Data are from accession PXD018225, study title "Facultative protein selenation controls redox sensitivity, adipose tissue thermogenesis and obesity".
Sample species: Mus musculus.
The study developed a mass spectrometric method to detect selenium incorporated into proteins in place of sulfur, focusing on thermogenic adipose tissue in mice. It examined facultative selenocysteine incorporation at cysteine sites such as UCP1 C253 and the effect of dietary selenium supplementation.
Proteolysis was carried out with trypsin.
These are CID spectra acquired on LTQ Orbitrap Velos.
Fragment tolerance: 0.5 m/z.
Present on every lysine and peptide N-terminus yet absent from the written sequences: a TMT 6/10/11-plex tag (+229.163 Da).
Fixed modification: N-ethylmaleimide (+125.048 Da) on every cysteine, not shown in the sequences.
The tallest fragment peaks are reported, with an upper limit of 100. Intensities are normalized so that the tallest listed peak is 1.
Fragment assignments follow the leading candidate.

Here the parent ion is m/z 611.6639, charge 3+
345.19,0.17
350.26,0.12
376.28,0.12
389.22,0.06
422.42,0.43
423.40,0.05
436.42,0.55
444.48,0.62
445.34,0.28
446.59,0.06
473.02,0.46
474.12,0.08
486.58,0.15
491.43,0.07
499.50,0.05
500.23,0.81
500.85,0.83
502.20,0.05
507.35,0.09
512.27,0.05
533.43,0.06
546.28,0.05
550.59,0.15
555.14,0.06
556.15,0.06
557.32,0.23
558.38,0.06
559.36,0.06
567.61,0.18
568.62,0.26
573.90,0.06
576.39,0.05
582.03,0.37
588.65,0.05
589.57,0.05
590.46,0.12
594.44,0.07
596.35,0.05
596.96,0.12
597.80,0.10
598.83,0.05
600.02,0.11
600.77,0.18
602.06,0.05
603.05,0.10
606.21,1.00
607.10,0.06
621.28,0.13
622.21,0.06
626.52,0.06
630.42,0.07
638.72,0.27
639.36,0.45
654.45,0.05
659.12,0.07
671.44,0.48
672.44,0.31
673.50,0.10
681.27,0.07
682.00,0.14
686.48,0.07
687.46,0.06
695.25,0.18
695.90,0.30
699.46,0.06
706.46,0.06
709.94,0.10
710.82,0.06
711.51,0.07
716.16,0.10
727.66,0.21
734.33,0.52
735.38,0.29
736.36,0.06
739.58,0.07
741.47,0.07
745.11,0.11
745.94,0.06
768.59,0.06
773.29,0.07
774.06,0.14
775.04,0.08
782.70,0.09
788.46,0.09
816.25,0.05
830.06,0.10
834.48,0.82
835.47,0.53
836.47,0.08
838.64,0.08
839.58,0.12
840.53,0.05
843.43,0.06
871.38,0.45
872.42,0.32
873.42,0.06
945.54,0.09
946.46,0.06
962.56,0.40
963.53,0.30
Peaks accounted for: [(834.48, "y7+"), (500.23, "b5++"), (444.48, "y4+"), (436.42, "b4++"), (835.47, "y7+ isotope"), (734.33, "b3+"), (671.44, "y6+"), (871.38, "b4+"), (962.56, "y8+"), (582.03, "b6++"), (872.42, "b4+ isotope"), (963.53, "y8+ isotope"), (735.38, "b3+ isotope"), (638.72, "b7++"), (557.32, "y5+"), (695.25, "b8++"), (345.19, "y3+"), (550.59, "y9++"), (621.28, "b2+"), (745.11, "b9++"), (830.06, "b11++"), (945.54, "y8-NH3+"), (946.46, "y8-NH3+ isotope"), (558.38, "y5+ isotope"), (622.21, "b2+ isotope")]
Candidate sequences: {"YCLHQYNIVGLR": 0.99}
PTMs: only the fixed ones
Elemental formula: C81[13C]4H130N21[15N]O21S
Calculated monoisotopic mass: 1831.9606 Da
Precursor mass error: +5.0 ppm
Backbone bonds with an ion: 9 of 11
From protein: Methylcrotonoyl-CoA carboxylase subunit alpha, mitochondrial (Mccc1, Q99MR8)
Residues: 449-460
Species: Mus musculus